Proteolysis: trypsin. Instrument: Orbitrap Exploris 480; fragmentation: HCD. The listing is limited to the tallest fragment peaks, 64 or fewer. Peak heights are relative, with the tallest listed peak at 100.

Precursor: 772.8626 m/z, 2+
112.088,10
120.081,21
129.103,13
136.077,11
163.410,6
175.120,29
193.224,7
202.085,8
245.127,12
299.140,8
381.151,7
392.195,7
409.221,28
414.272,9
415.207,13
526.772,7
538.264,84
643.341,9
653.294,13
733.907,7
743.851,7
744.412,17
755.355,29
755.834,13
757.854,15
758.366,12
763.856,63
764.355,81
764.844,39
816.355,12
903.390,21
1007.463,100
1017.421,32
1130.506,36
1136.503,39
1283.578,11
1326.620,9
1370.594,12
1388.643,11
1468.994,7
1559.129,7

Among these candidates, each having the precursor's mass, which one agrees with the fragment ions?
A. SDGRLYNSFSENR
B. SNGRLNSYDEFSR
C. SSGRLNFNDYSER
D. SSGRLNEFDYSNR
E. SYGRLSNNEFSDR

The answer is B. Count of matched b and y ions: 2 for A, 14 for B, 2 for C, 2 for D and 3 for E.

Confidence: 99%
Assignments: 112.088 = Imm-R-NH3, 120.081 = Imm-F, 136.077 = Imm-Y, 175.120 = y1+, 202.085 = b2+, 245.127 = y2-NH3+, 392.195 = y3-NH3+, 409.221 = y3+, 415.207 = b4+, 538.264 = y4+, 653.294 = y5+, 763.856 = prec-H2O++, 764.355 = prec-NH3++, 816.355 = y6+, 903.390 = y7+, 1007.463 = b9+, 1017.421 = y8+, 1130.506 = y9+, 1136.503 = b10+, 1283.578 = b11+, 1326.620 = y11-NH3+, 1370.594 = b12+